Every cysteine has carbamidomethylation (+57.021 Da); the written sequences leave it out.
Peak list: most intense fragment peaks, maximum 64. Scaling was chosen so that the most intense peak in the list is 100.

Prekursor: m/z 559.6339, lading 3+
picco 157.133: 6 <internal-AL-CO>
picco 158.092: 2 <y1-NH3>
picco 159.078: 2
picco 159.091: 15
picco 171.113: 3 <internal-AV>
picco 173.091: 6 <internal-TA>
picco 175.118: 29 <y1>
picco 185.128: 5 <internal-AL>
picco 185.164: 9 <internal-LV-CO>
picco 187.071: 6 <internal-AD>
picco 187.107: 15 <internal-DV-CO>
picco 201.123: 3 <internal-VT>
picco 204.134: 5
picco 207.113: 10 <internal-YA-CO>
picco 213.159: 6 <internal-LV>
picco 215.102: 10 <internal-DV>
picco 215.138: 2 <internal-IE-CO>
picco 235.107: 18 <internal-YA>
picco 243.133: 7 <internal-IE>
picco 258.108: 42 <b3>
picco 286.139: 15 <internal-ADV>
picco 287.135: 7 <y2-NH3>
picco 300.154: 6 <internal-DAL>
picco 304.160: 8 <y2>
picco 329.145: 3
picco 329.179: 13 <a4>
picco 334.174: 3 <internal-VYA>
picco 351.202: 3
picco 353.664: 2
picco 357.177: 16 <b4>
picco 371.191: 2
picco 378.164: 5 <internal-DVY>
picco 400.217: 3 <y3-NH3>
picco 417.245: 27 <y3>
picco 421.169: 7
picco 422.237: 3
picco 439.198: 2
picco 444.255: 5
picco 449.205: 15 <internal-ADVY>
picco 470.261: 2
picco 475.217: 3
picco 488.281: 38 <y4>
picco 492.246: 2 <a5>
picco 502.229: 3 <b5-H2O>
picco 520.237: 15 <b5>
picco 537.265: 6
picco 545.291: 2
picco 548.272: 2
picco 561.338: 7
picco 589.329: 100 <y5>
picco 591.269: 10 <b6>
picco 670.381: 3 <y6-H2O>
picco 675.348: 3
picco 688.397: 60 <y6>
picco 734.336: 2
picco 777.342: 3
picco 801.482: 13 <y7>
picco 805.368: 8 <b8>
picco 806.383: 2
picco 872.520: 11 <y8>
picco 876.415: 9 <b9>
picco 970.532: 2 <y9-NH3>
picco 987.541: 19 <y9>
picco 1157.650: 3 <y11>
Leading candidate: AADVYAVDALVTAIER
Estimated confidence: 99%
Elemental formula: C74H121N19O25; Precursor mass error: +1.1 ppm; Explained intensity: 88%; Bonds covered: 13 of 15; Source protein: L-malyl-CoA/beta-methylmalyl-CoA lyase (mclA, Q5LMF5); Position in protein: 111-126; Protein's organism: Ruegeria pomeroyi; Termini: one end was not made by the enzyme

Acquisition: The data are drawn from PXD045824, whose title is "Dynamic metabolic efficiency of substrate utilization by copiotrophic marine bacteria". Species in the dataset: Alteromonas macleodii and Ruegeria pomeroyi DSS-3. Recorded for this sample: strain: DSS-3; material: cells; medium: acetate. The digesting enzyme was trypsin. Spectra were acquired on Orbitrap Fusion.